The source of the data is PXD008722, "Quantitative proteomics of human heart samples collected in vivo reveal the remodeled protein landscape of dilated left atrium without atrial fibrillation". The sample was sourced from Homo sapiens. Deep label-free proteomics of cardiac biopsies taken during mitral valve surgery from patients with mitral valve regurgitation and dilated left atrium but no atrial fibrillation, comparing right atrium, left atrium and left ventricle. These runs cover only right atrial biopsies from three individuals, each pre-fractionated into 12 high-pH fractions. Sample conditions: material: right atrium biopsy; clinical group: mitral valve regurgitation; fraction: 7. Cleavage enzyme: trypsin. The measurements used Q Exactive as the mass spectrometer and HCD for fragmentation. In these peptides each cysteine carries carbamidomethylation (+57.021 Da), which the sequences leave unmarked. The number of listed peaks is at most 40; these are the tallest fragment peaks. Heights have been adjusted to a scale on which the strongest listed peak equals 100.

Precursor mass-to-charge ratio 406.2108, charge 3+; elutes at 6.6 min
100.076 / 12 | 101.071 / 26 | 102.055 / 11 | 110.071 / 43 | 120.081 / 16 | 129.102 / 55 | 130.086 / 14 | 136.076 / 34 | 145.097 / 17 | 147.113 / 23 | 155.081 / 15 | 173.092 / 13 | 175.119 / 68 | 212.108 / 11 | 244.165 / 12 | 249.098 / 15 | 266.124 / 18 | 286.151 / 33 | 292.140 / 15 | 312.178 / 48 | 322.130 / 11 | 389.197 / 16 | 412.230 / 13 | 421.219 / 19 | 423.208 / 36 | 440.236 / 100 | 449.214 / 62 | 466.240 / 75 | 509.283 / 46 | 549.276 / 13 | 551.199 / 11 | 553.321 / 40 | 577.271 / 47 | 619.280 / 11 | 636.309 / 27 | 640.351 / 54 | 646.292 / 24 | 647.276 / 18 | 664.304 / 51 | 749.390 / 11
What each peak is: 101.07 (immonium Q) | 102.06 (immonium E) | 110.07 (immonium H) | 136.08 (immonium Y) | 175.12 (y1+) | 212.11 (y3-NH3++) | 266.12 (int(QH)) | 286.15 (b2+) | 312.18 (y2+) | 389.20 (b6++) | 421.22 (a3+) | 423.21 (y3-NH3+) | 440.24 (y3+) | 449.21 (b3+) | 466.24 (y7++) | 549.28 (a4+) | 553.32 (y4+) | 577.27 (b4+) | 636.31 (a5+) | 640.35 (y5+) | 646.29 (b5-H2O+) | 647.28 (b5-NH3+) | 664.30 (b5+)
Best hit: REYQSLQHR, near certain, 99%
Modifications: none | Chemical formula: C51H81N19O16 | Protein match: REST corepressor 3 (RCOR3, Q9P2K3)